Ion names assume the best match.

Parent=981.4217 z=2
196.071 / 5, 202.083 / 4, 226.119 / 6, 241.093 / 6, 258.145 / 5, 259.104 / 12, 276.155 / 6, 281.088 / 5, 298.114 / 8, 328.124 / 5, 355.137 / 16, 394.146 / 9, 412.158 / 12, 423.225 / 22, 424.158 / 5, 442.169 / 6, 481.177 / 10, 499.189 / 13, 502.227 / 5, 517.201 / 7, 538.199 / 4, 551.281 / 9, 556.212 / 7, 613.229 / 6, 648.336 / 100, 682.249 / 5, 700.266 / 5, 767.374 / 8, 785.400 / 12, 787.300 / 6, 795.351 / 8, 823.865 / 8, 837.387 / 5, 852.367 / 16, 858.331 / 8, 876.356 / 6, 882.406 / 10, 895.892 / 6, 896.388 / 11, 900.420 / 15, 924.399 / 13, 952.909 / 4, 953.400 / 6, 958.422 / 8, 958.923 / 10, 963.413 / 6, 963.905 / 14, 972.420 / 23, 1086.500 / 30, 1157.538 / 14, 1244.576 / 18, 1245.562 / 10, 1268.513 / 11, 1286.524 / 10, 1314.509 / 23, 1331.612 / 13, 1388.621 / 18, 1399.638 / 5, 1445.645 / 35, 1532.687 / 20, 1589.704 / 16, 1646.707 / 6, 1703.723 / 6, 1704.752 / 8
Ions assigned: {"b3+": 202.083, "b4-H2O+": 241.093, "int(GSI)": 258.145, "b4+": 259.104, "b5-H2O+": 298.114, "b6-H2O+": 355.137, "b7-H2O+": 412.158, "b8-H2O+": 499.189, "b8+": 517.201, "y19++": 795.351, "y20++": 823.865, "y21++": 852.367, "y23++": 924.399, "y24++": 952.909, "parent-H2O++": 972.420, "y17+": 1445.645, "y18+": 1532.687, "y19+": 1589.704, "y20+": 1646.707, "y21+": 1703.723}
Hits:
  GGSGGGGSISGGGYGSGGGSGGRYG (fairly high)
Modifications: none
Precursor mass error: +1.5 ppm
Intensity explained: 32%
Order not shown by the fragments: I9-G25

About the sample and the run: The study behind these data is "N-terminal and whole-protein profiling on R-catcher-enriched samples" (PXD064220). Experimental condition: organism: Homo sapiens; material: cell line lysate, R-catcher-enriched proteins; treatment: R-catcher pull-down (N-terminal arginylation binder); extract: whole-protein tryptic digest, high-pH RPLC fractionated; fraction: high-pH fraction 08. Peptides were produced with trypsin as the protease. Instrument: Q Exactive; fragmentation: HCD.